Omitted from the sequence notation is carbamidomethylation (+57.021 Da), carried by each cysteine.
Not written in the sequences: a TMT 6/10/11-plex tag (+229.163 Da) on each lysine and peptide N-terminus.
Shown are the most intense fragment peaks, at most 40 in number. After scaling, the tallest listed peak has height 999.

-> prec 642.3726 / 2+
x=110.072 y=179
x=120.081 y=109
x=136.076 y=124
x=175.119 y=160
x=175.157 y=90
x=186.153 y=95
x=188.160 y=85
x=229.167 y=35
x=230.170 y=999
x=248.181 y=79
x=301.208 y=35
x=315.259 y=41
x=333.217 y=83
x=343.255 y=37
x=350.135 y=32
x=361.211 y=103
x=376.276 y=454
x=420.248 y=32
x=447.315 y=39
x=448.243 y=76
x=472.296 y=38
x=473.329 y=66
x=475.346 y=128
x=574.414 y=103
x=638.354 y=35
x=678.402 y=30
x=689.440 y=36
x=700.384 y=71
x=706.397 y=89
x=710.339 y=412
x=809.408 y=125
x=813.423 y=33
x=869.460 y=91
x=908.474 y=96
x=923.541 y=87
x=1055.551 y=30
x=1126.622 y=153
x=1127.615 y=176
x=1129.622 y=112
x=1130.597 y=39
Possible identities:
  MSFDVVK | 0.99
Modifications: only the fixed ones; Calculated mass: 1282.7361 Da; Intensity explained: 59%; Bonds covered: 6 of 6; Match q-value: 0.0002; Stretches of unproven order: none
Annotated peaks: {"y1": 376.276, "y2": 475.346, "y3": 574.414, "y4": 689.440, "y6": 923.541, "b1": 361.211, "b2": 448.243, "b4": 710.339, "b5": 809.408, "b6": 908.474, "a1": 333.217, "a2": 420.248, "internal SFD": 350.135, "immonium F": 120.081, "intact tag": 230.170}

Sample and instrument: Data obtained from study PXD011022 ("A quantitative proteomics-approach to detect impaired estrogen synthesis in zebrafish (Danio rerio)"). Taxonomy: Danio rerio. Tissue homogenized in urea/thiourea/CHAPS/TEAB; TCEP reduction, iodoacetamide alkylation, overnight trypsin digestion; TMT-6plex labelling and pooling; nanoLC gradient 5–95% acetonitrile, data-dependent acquisition on Q Exactive. Recorded for this sample: material: testis; time: 21 days exposure. The peptides come from proteins digested with trypsin. Run on Q Exactive.